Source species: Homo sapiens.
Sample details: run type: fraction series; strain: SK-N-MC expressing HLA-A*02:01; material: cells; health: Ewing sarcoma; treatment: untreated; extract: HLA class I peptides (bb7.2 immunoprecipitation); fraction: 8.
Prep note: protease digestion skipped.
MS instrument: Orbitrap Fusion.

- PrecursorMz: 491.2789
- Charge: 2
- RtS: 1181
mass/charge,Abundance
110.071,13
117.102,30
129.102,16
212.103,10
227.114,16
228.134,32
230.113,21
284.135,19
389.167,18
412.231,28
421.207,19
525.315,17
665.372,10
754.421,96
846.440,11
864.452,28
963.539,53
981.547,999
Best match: VQTQIKGHA
Posterior probability: 0.99
Modifications: none; Calculated mass: 980.5403 Da; Share of listed intensity explained: 85%; Cleavages seen: 5 of 8; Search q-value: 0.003; Observed mass: 980.543 Da
Labelled peaks:
227.11	y2 +HA
284.14	y3 +G
412.23	y4 +K
525.32	y5 +I
754.42	y7 +TQ
228.13	b2 +VQ
981.55	precursor
110.07	H immonium